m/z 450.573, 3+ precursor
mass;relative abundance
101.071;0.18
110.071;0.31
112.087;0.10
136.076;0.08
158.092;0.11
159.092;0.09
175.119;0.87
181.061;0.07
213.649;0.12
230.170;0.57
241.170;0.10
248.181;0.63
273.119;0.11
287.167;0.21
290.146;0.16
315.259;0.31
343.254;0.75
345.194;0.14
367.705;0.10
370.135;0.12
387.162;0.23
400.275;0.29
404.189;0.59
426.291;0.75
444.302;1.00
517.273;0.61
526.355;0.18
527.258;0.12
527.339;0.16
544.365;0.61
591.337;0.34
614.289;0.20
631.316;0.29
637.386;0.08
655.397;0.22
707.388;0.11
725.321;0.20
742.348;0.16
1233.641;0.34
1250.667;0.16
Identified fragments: {"175.119": "y1 +R", "290.146": "y2 +D", "404.189": "y3 +N", "517.273": "y4 +L", "631.316": "y5 +N", "343.254": "b1 +(+229.16)-I", "444.302": "b2 +T", "591.337": "b3 +M(+15.99)", "158.092": "y1-17", "273.119": "y2-17", "387.162": "y3-17", "614.289": "y5-17", "742.348": "y6-17", "426.291": "b2-18", "527.339": "b3-64", "655.397": "b4-64", "315.259": "a1", "101.071": "imm Q", "112.087": "imm R-17", "230.170": "cleaved tag"}
Sequences that fit:
* (+229.16)-ITM(+15.99)QNLNDR 0.50
* (+229.16)-LTM(+15.99)QNLNDR 0.50
The I/L forms fit the peaks equally well.
Observed mass: 1348.697 Da

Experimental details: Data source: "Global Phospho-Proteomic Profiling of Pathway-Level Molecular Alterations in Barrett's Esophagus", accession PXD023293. Source organism: Homo sapiens. Sample conditions: material: esophageal biopsy; multiplexed: Barrett's esophagus, paired adjacent normal and non-Barrett's control biopsies. Enzymatic digestion was performed using trypsin. Spectrometer: Q Exactive HF-X. Fragment peaks have been charge-reduced to 1+ wherever their charge could be determined.